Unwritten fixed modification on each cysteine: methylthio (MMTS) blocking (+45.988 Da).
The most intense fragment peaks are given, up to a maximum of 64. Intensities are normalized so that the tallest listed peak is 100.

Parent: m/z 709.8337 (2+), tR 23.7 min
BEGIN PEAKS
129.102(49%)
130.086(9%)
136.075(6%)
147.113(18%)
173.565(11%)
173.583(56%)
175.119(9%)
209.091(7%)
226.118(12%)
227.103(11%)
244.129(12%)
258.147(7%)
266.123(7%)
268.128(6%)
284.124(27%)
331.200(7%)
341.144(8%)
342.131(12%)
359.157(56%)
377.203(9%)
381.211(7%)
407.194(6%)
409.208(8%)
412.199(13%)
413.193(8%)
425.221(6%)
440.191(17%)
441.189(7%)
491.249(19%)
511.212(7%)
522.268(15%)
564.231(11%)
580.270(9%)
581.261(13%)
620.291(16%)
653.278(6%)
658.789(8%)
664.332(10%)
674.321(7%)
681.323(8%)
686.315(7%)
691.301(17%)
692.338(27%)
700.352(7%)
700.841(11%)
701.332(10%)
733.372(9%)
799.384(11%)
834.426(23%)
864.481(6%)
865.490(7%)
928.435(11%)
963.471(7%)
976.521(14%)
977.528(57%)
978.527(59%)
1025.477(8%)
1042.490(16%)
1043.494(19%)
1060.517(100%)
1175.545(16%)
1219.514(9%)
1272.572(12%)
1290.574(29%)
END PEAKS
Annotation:
  147.11 y1 +K
  377.20 y3 +TE
  491.25 y4 +N
  620.29 y5 +E
  733.37 y6 +L
  834.43 y7 +T
  963.47 y8 +E
  1060.52 y9 +P
  1175.55 y10 +D
  1290.57 y11 +D
  244.13 b2 +KD
  359.16 b3 +D
  799.38 b7
  928.44 b8 +E
  1272.57 b11 +NTE
  129.10 y1-H2O
  130.09 y1-NH3
  258.15 y2-H2O
  409.21 y7-NH3²⁺
  1042.49 y9-H2O
  1043.49 y9-NH3
  226.12 b2-H2O
  227.10 b2-NH3
  341.14 b3-H2O
  342.13 b3-NH3
  700.84 parent-H2O²⁺
  701.33 parent-NH3²⁺
Putative IDs:
1. KDDPETLENTEK, 0.99
Theoretical neutral mass: 1417.6573 Da | Error: -3.1 ppm | Bond coverage: 10 of 11 | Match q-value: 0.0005 | From protein: ABPA2 (Scgb1b2, O35176) | Species: Mus musculus | Neutral mass: 1417.653 Da | Specificity: one end was not made by the enzyme | Residues the ladder does not order: T10-E11

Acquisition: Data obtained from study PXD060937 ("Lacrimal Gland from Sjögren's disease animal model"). The sample was sourced from Mus musculus. Recorded for this sample: material: lacrimal gland; strain: BALB/c; health: healthy control; time: 38 weeks of age; extract: urea lysate, S-Trap tryptic digest. The protease here was trypsin. Note that the data were acquired on Orbitrap Fusion ETD with HCD fragmentation.